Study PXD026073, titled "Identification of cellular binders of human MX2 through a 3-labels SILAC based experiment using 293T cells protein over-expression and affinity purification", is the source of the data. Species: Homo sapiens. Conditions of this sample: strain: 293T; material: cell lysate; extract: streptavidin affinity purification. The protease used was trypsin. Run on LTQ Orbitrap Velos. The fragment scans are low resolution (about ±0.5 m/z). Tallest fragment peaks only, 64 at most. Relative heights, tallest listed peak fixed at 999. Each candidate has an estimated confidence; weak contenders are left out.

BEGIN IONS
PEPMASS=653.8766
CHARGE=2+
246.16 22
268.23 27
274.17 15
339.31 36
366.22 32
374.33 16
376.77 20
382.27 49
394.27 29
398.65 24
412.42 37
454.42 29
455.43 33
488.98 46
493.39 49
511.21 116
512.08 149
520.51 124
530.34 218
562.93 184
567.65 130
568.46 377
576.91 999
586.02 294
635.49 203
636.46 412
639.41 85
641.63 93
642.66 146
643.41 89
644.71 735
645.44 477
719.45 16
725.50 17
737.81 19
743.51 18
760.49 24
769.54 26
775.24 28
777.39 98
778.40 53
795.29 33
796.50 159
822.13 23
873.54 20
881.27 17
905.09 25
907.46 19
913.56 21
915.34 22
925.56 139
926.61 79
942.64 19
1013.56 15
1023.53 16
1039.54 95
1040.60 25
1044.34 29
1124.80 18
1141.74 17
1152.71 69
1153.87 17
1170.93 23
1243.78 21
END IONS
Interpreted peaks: y2 = 268.23, a3 = 366.22, y3 = 382.27, b3 = 394.27, y4-18 = 493.39, y4 = 511.21, b8(2+) = 520.51, b4 = 530.34, b9(2+) = 576.91, a5 = 639.41, p-18(2+) = 644.71, y6 = 777.39, b6 = 796.50, b7-18 = 907.46, y7 = 913.56, b7 = 925.56, b7 isotope = 926.61, b8 = 1039.54, b8 isotope = 1040.60, b9 = 1152.71, b9 isotope = 1153.87
Proposed sequence: R(+10)LNK(+8)HEENLK(+8)
Estimated probability: 99%
Could also be: none found
Calculated monoisotopic mass: 1305.7363 Da
Mass error: +1.8 ppm
Backbone bonds with an ion: 6 of 9
From protein: Large ribosomal subunit protein uL29 (RPL35, P42766)
Location: 94-103
Protein's organism: Homo sapiens
Stretches of unproven order: R1-N3, H5-E6